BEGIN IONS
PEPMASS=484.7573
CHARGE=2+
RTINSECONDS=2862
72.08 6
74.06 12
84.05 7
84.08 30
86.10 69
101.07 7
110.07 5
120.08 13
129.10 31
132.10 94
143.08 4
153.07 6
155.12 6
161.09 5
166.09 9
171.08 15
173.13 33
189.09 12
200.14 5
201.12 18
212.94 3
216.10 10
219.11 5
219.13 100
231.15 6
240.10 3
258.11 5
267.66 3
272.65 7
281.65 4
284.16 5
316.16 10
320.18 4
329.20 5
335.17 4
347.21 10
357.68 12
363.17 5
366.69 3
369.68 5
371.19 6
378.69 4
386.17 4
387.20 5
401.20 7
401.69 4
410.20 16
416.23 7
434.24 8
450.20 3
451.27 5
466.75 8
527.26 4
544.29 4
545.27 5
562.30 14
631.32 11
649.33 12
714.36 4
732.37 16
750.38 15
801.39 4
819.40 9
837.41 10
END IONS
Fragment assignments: 132.10 y1+, 219.13 y2+, 320.18 y3+, 200.14 b2+, 347.21 b3+, 434.24 b4+, 562.30 b5+, 281.65 b5++, 649.33 b6+, 750.38 b7+, 837.41 b8+, 201.12 y2-H2O+, 329.20 b3-H2O+, 416.23 b4-H2O+, 544.29 b5-H2O+, 545.27 b5-NH3+, 272.65 b5-H2O++, 631.32 b6-H2O+, 316.16 b6-H2O++, 732.37 b7-H2O+, 366.69 b7-H2O++, 819.40 b8-H2O+, 410.20 b8-H2O++, 161.09 internal-ST-CO, 171.08 internal-ST-H2O, 189.09 internal-ST, 216.10 internal-SQ, 219.11 internal-AF, 363.17 internal-FSQ, 450.20 internal-FSQS, 74.06 T immonium, 84.05 Q-NH3 immonium, 84.08 K-NH3 immonium, 86.10 L/I immonium, 101.07 Q immonium, 120.08 F immonium
Peptide: KAFSQSTSL
Estimated probability: 99%
Next best: none close
Modifications: none; Calculated monoisotopic mass: 967.4975 Da; Precursor mass error: +2.7 ppm; Matched intensity: 74%; Cleavages seen: 7 of 8; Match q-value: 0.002; Protein match: Zinc finger protein 664 (ZNF664, Q8N3J9); Residues: 234-242; Taxon: Homo sapiens; Order not fixed by the main ion series: K1-A2

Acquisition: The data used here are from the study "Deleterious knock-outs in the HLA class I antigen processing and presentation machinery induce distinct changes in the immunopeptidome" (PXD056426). The sample analysed here came from Homo sapiens. Conditions of this sample: strain: HAP1; material: cultured cells; extract: HLA class I immunopeptides (W6/32 immunoprecipitation). Digestion: none; peptides measured without protease treatment. Peptides were fragmented with HCD and the spectra were recorded on Q Exactive HF.